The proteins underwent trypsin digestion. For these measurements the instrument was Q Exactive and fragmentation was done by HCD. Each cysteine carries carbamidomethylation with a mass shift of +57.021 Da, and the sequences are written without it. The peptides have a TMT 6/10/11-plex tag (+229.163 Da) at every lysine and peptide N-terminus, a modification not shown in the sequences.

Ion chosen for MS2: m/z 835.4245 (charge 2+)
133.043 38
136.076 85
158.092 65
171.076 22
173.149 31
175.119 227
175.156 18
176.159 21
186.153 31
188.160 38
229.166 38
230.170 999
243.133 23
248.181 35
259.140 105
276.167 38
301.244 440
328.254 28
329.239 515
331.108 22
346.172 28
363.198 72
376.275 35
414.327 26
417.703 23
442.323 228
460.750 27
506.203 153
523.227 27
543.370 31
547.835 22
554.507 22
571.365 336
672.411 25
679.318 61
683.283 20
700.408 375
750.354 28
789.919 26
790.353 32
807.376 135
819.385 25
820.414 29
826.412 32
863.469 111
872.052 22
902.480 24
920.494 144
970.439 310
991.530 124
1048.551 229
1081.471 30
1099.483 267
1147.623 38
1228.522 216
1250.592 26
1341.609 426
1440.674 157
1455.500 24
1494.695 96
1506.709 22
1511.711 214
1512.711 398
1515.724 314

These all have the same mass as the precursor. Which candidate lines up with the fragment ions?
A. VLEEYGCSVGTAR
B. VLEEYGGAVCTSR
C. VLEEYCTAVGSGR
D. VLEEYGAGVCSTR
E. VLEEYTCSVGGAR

D, peptide VLEEYGAGVCSTR. b and y ions with a match: 13 for A, 17 for B, 11 for C, 20 for D and 11 for E.

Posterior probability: 0.99
Peak annotations: 175.119 y1+; 276.167 y2+; 363.198 y3+; 523.227 y4+; 679.318 y6+; 750.354 y7+; 807.376 y8+; 970.439 y9+; 1099.483 y10+; 1228.522 y11+; 1341.609 y12+; 329.239 b1+; 442.323 b2+; 571.365 b3+; 700.408 b4+; 863.469 b5+; 920.494 b6+; 991.530 b7+; 1048.551 b8+; 1147.623 b9+; 158.092 y1-NH3+; 259.140 y2-NH3+; 346.172 y3-NH3+; 506.203 y4-NH3+; 790.353 y8-NH3+; 1081.471 y10-H2O+; 902.480 b6-H2O+; 301.244 a1+; 414.327 a2+; 543.370 a3+; 672.411 a4+; 826.412 precursor-H2O++; 243.133 int. LE; 133.043 imm C(cam); 136.076 imm Y; 230.170 cleaved tag